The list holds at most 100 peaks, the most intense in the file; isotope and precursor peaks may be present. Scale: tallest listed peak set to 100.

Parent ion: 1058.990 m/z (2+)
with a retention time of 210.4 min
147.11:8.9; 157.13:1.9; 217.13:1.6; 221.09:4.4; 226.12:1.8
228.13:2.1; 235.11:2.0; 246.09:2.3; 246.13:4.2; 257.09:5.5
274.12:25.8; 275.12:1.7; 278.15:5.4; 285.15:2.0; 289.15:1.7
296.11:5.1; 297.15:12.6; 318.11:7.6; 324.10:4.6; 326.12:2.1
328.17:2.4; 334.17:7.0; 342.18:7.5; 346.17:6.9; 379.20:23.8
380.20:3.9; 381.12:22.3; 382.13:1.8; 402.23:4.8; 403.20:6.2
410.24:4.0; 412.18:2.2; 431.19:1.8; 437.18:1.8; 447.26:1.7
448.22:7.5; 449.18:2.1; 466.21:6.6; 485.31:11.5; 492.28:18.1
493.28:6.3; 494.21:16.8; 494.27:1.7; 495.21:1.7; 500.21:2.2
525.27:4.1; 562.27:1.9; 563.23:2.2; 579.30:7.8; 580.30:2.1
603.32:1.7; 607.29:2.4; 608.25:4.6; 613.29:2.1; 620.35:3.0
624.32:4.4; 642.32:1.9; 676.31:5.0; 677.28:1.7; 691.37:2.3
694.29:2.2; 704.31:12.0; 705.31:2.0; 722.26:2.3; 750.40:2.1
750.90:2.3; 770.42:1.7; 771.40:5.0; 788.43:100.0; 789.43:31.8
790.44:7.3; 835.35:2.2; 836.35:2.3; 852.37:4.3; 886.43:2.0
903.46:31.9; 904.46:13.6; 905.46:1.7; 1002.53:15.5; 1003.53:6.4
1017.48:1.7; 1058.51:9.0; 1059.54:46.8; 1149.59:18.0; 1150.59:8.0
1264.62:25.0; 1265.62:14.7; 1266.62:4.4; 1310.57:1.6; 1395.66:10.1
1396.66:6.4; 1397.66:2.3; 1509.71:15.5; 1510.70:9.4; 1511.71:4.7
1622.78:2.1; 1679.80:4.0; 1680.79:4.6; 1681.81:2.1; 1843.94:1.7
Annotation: 147.11 (y1) | 221.09 (int(YG)) | 228.13 (int(LN)) | 246.09 (int(NM)) | 246.13 (a2) | 274.12 (b2) | 275.12 (b2 isotope) | 278.15 (y2) | 285.15 (int(GLN)) | 296.11 (int(C(+57.02)Y-CO)) | 297.15 (int(PAQ)) | 324.10 (int(C(+57.02)Y)) | 334.17 (int(YGL)) | 379.20 (y3) | 380.20 (y3 isotope) | 381.12 (int(C(+57.02)YG)) | 382.13 (int(C(+57.02)YG) isotope) | 410.24 (int(PAQI)) | 412.18 (int(DPAQ)) | 437.18 (b3) | 448.22 (int(YGLN)) | 466.21 (a4) | 492.28 (y4) | 494.21 (b4) | 495.21 (b4 isotope) | 579.30 (a5) | 580.30 (a5 isotope) | 603.32 (y5-NH3) | 607.29 (b5) | 620.35 (y5) | 691.37 (y6) | 704.31 (b6-NH3) | 705.31 (b6-NH3 isotope) | 770.42 (y7-H2O) | 771.40 (y7-NH3) | 788.43 (y7) | 789.43 (y7 isotope) | 790.44 (y7 2nd isotope) | 835.35 (b7-NH3) | 836.35 (b7-NH3 isotope) | 852.37 (b7) | 886.43 (y8-NH3) | 903.46 (y8) | 904.46 (y8 isotope) | 1002.53 (y9) | 1003.53 (y9 isotope) | 1149.59 (y10) | 1150.59 (y10 isotope) | 1264.62 (y11) | 1265.62 (y11 isotope) | 1266.62 (y11 2nd isotope) | 1395.66 (y12) | 1396.66 (y12 isotope) | 1397.66 (y12 2nd isotope) | 1509.71 (y13) | 1510.70 (y13 isotope) | 1511.71 (y13 2nd isotope) | 1622.78 (y14) | 1679.80 (y15) | 1680.79 (y15 isotope) | 1681.81 (y15 2nd isotope)
Peptide call: LC(+57.02)YGLNMDFVDPAQITMK at M+1, probability 90%
Modified residues: carbamidomethylation on C2
Organism: Homo sapiens
Measured neutral mass: 2115.965 Da (M+1 peak)
Order not fixed by the main ion series: L1-C2

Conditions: This sample is of Homo sapiens origin. Sample conditions: material: glioblastoma cell line cells. Fragmentation method: HCD.